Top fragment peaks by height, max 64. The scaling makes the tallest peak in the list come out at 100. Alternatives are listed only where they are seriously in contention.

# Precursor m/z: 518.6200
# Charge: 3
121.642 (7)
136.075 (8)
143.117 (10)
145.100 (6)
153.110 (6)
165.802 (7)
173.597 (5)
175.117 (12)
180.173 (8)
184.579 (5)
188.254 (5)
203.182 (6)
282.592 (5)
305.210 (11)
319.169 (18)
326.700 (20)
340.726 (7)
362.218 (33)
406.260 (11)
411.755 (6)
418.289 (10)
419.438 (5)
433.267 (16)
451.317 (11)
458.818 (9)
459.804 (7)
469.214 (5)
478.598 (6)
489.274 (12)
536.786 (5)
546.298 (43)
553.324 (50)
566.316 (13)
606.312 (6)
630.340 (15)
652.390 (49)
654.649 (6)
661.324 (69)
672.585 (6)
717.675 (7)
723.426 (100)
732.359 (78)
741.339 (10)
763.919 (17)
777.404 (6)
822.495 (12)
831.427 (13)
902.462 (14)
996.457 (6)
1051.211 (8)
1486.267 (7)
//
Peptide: (+304.21)-TFVAVAN(+0.98)GGIGSR
Probability correct: 99%
Formula: C61[13C]7H112N19[15N]O21
Precursor error: -8.6 ppm
Cleavages seen: 10 of 12
From protein: Uncharacterized protein (PTTT1_LOCUS32591, A0A8J9X8S0)
Precursor neutral mass: 1552.838 Da
Residues the ladder does not order: G9-I10, G11-S12
Peak identities:
y1+ 175.12
intact tag 305.21
y3+ 319.17
b1+ 406.26
y5+ 489.27
y6+ 546.30
b2+ 553.32
b3+ 652.39
y7+ 661.32
b4+ 723.43
y8+ 732.36
b5+ 822.50
y9+ 831.43
y10+ 902.46

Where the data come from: The material is from Phaeodactylum tricornutum. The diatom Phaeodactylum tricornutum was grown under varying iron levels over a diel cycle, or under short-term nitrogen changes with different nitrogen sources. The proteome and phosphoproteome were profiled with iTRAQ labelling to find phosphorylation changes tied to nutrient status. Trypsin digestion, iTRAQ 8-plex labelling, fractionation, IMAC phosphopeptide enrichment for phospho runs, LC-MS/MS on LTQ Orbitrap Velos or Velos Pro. Sample conditions: material: cells. The peptides come from proteins digested with trypsin. Run on LTQ Orbitrap Velos.